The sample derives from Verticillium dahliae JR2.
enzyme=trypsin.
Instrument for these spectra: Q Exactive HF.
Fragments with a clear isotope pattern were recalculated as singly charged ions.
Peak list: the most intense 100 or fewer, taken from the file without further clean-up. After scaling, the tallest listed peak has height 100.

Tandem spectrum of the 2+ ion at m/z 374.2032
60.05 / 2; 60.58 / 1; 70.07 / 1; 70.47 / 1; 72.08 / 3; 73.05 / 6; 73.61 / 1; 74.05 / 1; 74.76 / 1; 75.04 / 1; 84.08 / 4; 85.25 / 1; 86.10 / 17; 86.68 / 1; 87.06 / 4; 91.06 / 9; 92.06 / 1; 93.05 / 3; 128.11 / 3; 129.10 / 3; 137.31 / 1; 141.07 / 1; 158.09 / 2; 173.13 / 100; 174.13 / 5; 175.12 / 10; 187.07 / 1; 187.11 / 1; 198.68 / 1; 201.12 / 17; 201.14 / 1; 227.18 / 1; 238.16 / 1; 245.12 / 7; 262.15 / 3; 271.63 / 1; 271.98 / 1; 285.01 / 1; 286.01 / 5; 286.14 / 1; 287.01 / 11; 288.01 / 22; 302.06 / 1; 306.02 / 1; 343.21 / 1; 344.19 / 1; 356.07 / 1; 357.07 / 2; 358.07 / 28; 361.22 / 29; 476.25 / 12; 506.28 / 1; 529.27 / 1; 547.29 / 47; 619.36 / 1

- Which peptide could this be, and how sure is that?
  1. SLADVSR 95%

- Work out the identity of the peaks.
  175.12: y(1) | 262.15: y(2) | 361.22: y(3) | 476.25: y(4) | 547.29: y(5) | 201.12: b(2) | 158.09: y(1)-NH3 | 245.12: y(2)-NH3 | 343.21: y(3)-H2O | 344.19: y(3)-NH3 | 529.27: y(5)-H2O | 60.05: a(1) | 173.13: a(2) | 187.07: internal-AD | 187.11: internal-VS | 286.14: internal-ADV | 72.08: Imm-V | 86.10: Imm-L/I | 174.13: a(2) 13C

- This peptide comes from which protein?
  Ribosomal protein L37 (BJF96_g8757, A0A2J8F9L4), residues 66 to 72 (other genes whose proteins hold it: 2).